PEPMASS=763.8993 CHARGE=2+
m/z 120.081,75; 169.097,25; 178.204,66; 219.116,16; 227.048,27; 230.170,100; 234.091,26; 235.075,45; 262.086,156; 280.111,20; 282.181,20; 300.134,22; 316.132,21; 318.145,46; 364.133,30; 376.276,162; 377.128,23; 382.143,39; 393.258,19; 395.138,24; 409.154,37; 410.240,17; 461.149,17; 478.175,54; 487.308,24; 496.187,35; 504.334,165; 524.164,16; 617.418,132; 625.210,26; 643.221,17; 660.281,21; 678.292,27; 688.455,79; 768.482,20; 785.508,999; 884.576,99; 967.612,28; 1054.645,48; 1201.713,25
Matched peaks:
376.28	y(1) +K(tmt)
504.33	y(2) +Q
617.42	y(3) +L
688.46	y(4) +A
785.51	y(5) +P
393.26	y(5)^2
884.58	y(6) +V
262.09	b(2) +TC(cam)
409.15	b(3) +F
496.19	b(4) +S
643.22	b(5) +M(ox)
487.31	y(2)-NH3
768.48	y(5)-NH3
967.61	y(7)-CH4SO
1054.65	y(8)-CH4SO
1201.71	y(9)-CH4SO
478.18	b(4)-H2O
625.21	b(5)-H2O
678.29	b(6)-CH4SO
234.09	a(2)
169.10	int PA
235.08	int SM(ox)
282.18	int PAL
364.13	int FSM(ox)-H2O
377.13	int C(cam)FS-H2O
382.14	int FSM(ox)
395.14	int C(cam)FS
410.24	int PALQ
120.08	Imm-F
230.17	tag ion
Suggested sequence: TC(cam)FSM(ox)VPALQK(tmt)
Probability correct: 99%
Alternative assignments: n/a
PTMs: carbamidomethylation on C2, oxidation on M5 and a TMT 6/10/11-plex tag on K11
Theoretical neutral mass: 1525.7836 Da
Precursor error: +0.3 ppm
Share of listed intensity explained: 90%
Bond coverage: 9 of 10
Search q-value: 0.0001
Species: Mus musculus
Measured neutral mass: 1525.784 Da
Stretches of unproven order: T1-C2

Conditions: Sample origin: Mus musculus. Protease: trypsin. Instrument and fragmentation method: Orbitrap Fusion Lumos, HCD.